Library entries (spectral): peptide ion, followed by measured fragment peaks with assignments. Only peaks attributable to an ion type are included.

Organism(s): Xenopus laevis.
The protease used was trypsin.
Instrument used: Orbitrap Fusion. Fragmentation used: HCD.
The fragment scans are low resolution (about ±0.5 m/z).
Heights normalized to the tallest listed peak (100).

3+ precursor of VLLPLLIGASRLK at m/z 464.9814
185.2 78 a2
211.1 99 y6(3+)
213.1 70 b2
249.1 17 y7(3+)
503.4 43 y4
504.3 17 y4 isotope
534.5 53 y10(2+)
574.2 12 y5
591.3 25 y11(2+)
631.3 100 y6
632.4 45 y6 isotope
649.4 6 b6
727.4 9 y7-NH3
744.4 82 y7
745.4 49 y7 isotope
857.4 48 y8
970.7 15 y9
1067.7 11 y10
1068.9 7 y10 isotope
How sure: 0.99